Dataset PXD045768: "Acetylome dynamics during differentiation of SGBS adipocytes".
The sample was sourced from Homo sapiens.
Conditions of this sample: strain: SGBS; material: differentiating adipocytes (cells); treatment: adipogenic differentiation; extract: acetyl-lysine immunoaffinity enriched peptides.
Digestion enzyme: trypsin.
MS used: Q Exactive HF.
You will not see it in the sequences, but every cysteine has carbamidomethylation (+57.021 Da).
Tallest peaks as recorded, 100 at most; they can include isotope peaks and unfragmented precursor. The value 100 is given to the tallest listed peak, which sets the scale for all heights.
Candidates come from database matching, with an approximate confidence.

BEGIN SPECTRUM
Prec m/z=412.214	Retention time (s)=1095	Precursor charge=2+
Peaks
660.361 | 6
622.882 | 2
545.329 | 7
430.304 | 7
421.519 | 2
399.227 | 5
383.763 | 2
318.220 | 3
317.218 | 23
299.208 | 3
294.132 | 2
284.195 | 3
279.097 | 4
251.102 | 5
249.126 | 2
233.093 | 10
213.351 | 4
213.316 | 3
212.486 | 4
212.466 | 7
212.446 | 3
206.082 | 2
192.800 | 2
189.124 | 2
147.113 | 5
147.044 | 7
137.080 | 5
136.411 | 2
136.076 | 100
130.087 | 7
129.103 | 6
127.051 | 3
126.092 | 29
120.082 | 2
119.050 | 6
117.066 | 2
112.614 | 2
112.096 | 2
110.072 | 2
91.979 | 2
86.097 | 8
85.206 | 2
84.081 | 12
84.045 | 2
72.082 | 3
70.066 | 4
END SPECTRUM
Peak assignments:
imm. K-NH3: 84.081
imm. L/I: 86.097
y(1)-H2O: 129.103
y(1)-NH3: 130.087
imm. Y: 136.076
imm. Y M+1: 137.080
y(1): 147.113
a(2): 251.102
b(2): 279.097
y(3)-H2O: 299.208
y(3): 317.218
y(3) M+1: 318.220
int LDLG: 399.227
y(5): 545.329
y(6): 660.361
Match: YDLDLGK - 90%
Monoisotopic mass: 822.4123 Da; Matched intensity: 60%; Measured neutral mass: 822.413 Da; Termini: one end was not made by the enzyme; Order not fixed by the main ion series: L3-D4, L5-G6